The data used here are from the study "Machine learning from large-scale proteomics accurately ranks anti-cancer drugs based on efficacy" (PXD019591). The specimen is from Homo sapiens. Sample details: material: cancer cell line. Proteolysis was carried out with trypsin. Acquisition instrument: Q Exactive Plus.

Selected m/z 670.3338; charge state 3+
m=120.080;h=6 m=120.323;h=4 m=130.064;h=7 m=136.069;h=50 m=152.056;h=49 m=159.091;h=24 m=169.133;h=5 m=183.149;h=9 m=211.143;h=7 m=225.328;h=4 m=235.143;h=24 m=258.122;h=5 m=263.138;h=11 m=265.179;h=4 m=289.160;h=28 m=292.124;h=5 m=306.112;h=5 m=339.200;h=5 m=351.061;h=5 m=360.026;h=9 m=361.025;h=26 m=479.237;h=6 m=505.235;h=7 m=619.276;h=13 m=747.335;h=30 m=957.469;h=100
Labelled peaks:
* 120.080 = Imm-F
* 159.091 = Imm-W
* 183.149 = int. PL-CO
* 211.143 = int. PL
* 235.143 = a2
* 258.122 = int. WA
* 263.138 = b2
* 289.160 = y2
* 339.200 = int. QPL
* 479.237 = y8²⁺
* 505.235 = y4
* 619.276 = y5
* 747.335 = y6
* 957.469 = y8
Candidates, best first:
  VYIGSFWAQPLQNTDNR, probability 0.90
Modifications: none
Elemental formula: C91H133N25O27
Theoretical neutral mass: 2007.9803 Da
Error: -0.3 ppm
Share of listed intensity explained: 61%
Cleavages seen: 6 of 16
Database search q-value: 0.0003